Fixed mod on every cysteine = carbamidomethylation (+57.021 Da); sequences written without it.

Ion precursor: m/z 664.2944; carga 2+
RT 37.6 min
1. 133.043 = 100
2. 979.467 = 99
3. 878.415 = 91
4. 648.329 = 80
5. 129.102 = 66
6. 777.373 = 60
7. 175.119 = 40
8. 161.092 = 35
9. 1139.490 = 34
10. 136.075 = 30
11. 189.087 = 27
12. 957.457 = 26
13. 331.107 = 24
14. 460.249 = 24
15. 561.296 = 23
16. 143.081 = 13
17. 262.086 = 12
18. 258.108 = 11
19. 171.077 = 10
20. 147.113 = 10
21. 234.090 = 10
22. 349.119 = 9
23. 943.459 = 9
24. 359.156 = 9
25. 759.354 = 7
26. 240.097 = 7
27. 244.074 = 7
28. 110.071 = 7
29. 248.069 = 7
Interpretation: TSCTTESTGLDR
Match probability: 0.99
Alternative assignments: n/a
Modified residues: only the fixed ones
Elemental formula: C50H86N16O24S
Mass error: +1.6 ppm
Explained intensity: 79%
Bonds covered: 8 of 11
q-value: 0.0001
Species: Mus musculus
Observed mass: 1326.574 Da
Fragment ions: imm. C(cam) = 133.043 | y9 = 979.467 | y8 = 878.415 | y6 = 648.329 | y7 = 777.373 | y1 = 175.119 | a2 = 161.092 | y10 = 1139.490 | b2 = 189.087 | b3-18 = 331.107 | y4 = 460.249 | y5 = 561.296 | int. CT = 262.086 | b2-18 = 171.077 | int. CT-28 = 234.090 | b3 = 349.119 | y7-18 = 759.354 | int. CT-18 = 244.074 | int. SC = 248.069

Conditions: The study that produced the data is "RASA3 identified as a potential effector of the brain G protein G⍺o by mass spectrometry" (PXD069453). Taxon: Mus musculus. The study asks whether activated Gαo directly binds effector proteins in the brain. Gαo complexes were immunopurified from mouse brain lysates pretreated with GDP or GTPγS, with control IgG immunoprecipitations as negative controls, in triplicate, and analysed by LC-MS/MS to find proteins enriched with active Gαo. The sample: material: whole brain lysate immunoprecipitate; treatment: control IgG IP; extract: gel plug in-gel tryptic digest. Digestion was done with trypsin. Note that the instrument was Q Exactive Plus.